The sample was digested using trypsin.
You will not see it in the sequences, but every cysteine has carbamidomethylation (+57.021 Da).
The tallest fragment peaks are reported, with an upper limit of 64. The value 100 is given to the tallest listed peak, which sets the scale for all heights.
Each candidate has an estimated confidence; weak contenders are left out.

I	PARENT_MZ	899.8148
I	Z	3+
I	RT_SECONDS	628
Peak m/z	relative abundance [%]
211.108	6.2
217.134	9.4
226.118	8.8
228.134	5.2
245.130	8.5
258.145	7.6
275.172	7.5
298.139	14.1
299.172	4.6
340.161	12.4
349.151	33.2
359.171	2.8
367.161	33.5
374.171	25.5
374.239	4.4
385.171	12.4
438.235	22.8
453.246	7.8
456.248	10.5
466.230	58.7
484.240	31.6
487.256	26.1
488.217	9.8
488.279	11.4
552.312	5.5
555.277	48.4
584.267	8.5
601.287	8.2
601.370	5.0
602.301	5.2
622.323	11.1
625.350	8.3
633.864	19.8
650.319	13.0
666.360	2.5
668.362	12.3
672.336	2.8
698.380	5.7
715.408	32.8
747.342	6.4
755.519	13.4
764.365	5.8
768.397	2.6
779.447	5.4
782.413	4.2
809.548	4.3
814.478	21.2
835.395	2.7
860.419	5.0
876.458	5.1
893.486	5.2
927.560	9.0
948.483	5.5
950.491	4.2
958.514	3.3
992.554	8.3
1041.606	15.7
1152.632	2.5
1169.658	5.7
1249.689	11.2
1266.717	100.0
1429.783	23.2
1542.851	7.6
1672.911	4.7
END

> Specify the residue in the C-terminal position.
Lysine (K)

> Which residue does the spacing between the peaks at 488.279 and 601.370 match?
Taking the difference yields 113.091, in agreement with leucine or isoleucine (L/I), residue mass 113.084.

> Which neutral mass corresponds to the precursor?
Computed: 2696.423 Da. Method: (m/z − 1.00728) × 3.

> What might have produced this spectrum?
1. (pyro)-QVSSVALNPFELYPQNLVNLNVQK | 99%

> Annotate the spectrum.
{"b2": 211.11, "int. PF-CO": 217.13, "int. PQ": 226.12, "int. LN": 228.13, "int. PF": 245.13, "y2-NH3": 258.15, "y2": 275.17, "b3": 298.14, "int. ALN": 299.17, "int. PQN": 340.16, "int. NPF": 359.17, "b4-H2O": 367.16, "int. PFE": 374.17, "y3": 374.24, "b4": 385.17, "int. PQNL": 453.25, "a5": 456.25, "b5-H2O": 466.23, "b5": 484.24, "int. PFEL": 487.26, "int. NPFE": 488.22, "y4": 488.28, "int. PQNLV": 552.31, "b6": 555.28, "y5": 601.37, "y11-NH3 2+": 625.35, "y11 2+": 633.86, "int. PFELY": 650.32, "int. PQNLVN": 666.36, "b7": 668.36, "y6-NH3": 698.38, "y6": 715.41, "y7": 814.48, "y8": 927.56, "y16 2+": 958.51, "y9": 1041.61, "y10-NH3": 1152.63, "y10": 1169.66, "y11-NH3": 1249.69, "y11": 1266.72, "y12": 1429.78, "y13": 1542.85}